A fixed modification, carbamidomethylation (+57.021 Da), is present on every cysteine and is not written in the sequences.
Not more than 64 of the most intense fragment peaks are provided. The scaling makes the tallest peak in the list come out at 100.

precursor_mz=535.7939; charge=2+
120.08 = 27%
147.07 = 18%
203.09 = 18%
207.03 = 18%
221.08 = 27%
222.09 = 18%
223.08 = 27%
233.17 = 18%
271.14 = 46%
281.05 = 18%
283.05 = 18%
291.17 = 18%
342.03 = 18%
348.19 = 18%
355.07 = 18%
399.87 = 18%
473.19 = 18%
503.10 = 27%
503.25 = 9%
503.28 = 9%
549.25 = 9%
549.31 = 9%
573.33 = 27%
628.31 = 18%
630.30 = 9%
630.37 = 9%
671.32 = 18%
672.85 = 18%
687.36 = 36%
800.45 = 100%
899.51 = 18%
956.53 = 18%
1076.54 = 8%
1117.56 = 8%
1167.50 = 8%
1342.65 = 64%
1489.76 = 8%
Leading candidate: NGVINLDTPK (99%)
Theoretical neutral mass: 1069.5768 Da
Intensity explained: 31%
Neutral mass: 1069.573 Da
Assigned peaks: y5+ = 573.33; y6+ +N = 687.36; y7+ +I = 800.45; y8+ +V = 899.51; y9+ +G = 956.53; b3+ +NGV = 271.14

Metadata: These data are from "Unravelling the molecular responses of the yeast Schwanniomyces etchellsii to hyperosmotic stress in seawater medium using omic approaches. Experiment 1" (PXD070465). Sample conditions: organism: Schwanniomyces etchellsii; strain: CECT 11406; material: yeast cells. The protein sample was treated with trypsin for digestion. Measurements were performed with TripleTOF 6600+ as the instrument.